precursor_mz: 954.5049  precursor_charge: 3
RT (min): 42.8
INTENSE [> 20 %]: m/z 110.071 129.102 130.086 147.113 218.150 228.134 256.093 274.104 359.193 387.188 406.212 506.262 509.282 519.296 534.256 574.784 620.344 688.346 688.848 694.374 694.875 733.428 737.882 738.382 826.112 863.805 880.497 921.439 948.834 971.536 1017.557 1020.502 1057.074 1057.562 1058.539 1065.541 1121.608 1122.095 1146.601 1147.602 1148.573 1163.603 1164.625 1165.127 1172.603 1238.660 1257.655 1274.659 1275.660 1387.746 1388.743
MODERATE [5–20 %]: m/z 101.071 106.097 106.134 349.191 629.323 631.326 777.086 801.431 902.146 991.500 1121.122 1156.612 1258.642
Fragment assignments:
- 101.071: Q immonium
- 110.071: H immonium
- 129.102: y1-H2O
- 130.086: y1-NH3
- 147.113: y1
- 218.150: y2
- 228.134: internal VQ
- 256.093: b3-H2O
- 274.104: b3
- 349.191: y3
- 359.193: a4
- 387.188: b4
- 406.212: y4
- 506.262: a5
- 509.282: y9^2
- 519.296: y5
- 534.256: b5
- 574.784: b11^2
- 620.344: y6
- 629.323: y11-NH3^2
- 631.326: b12^2
- 688.346: b13^2
- 688.848: b13^2 13C
- 694.374: y12^2
- 694.875: y12^2 13C
- 733.428: y7
- 737.882: b14^2
- 738.382: b14^2 13C
- 880.497: y8
- 921.439: b9
- 948.834: precursor-NH3^3
- 991.500: b18^2
- 1017.557: y9
- 1020.502: b10
- 1146.601: y10
- 1147.602: y10 13C
- 1164.625: y21^2
- 1165.127: y21^2 13C
- 1274.659: y11
- 1275.660: y11 13C
- 1387.746: y12
- 1388.743: y12 13C
Possible peptides:
1. ASDLFSKGDVQLNVLQEHFLTIGMAK | 0.99
Chemical formula: C128H205N33O39S | Monoisotopic mass: 2860.4793 Da | Mass error: +4.7 ppm | Intensity explained: 69% | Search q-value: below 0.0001 | Protein match: 3-hydroxyacyl-CoA dehydrogenase NAD-binding protein (Celly_2545, F0RIL8) | Location: 635-660 | Protein's organism: Cellulophaga lytica | Observed mass: 2860.493 Da

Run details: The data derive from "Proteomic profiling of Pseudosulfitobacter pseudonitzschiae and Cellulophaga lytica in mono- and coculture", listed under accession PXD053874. Species in the dataset: Cellulophaga lytica and Pseudosulfitobacter pseudonitzschiae. Recorded for this sample: material: cells from agar colonies; medium: RMAR agar (1.2% agar). Protease: trypsin. Instrument: Orbitrap Exploris 480, HCD.